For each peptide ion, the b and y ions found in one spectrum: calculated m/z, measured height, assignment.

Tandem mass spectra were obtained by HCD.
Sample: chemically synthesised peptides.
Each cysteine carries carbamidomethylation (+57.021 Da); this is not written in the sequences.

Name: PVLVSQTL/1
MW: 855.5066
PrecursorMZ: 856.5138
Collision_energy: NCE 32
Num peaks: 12
132.102 2 y1
197.128 49 b2
233.150 3 y2
310.213 100 b3
361.208 2 y3
409.281 32 b4
448.240 2 y4
496.313 10 b5
547.309 3 y5
624.372 9 b6
660.393 2 y6
725.419 7 b7

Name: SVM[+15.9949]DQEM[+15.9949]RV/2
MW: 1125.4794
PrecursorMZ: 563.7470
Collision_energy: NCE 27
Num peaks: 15
187.108 27 b2
274.187 10 y2
334.143 19 b3
421.223 12 y3
449.170 6 b4
470.697 100 y7(2+)
505.208 11 b8(2+)
520.231 10 y8(2+)
550.265 20 y4
577.229 4 b5
678.324 17 y5
706.271 3 b6
793.351 55 y6
853.307 1 b7
940.386 76 y7

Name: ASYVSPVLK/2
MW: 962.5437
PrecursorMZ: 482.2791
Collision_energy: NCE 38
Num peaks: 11
147.113 61 y1
159.076 32 b2
260.197 86 y2
322.140 4 b3
359.265 10 y3
456.318 100 y4
543.350 93 y5
642.419 61 y6
704.361 3 b7
805.482 19 y7
892.514 4 y8

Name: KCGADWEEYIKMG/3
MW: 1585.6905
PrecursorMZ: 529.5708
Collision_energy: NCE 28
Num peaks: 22
207.080 15 y2
266.613 2 b5(2+)
289.133 6 b2
306.165 17 y5(2+)
335.175 82 y3
346.154 11 b3
359.652 16 b6(2+)
370.686 1 y6(2+)
417.191 9 b4
424.174 13 b7(2+)
435.207 2 y7(2+)
448.259 43 y4
488.695 8 b8(2+)
532.218 77 b5
570.227 4 b9(2+)
611.322 63 y5
718.298 100 b6
740.365 70 y6
847.340 45 b7
976.383 23 b8
1139.446 7 b9
1252.530 8 b10

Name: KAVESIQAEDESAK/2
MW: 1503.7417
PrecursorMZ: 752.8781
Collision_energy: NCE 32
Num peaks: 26
147.113 43 y1
200.139 40 b2
218.150 33 y2
299.208 50 b3
305.182 50 y3
428.250 33 b4
434.225 57 y4
515.282 20 b5
549.251 40 y5
628.366 33 b6
644.307 7 b12(2+)
678.294 37 y6
749.331 83 y7
756.425 23 b7
827.462 17 b8
877.390 70 y8
956.505 17 b9
990.474 43 y9
1071.532 27 b10
1077.506 100 y10
1200.574 10 b11
1206.548 83 y11
1287.606 10 b12
1305.617 67 y12
1358.643 13 b13
1376.654 53 y13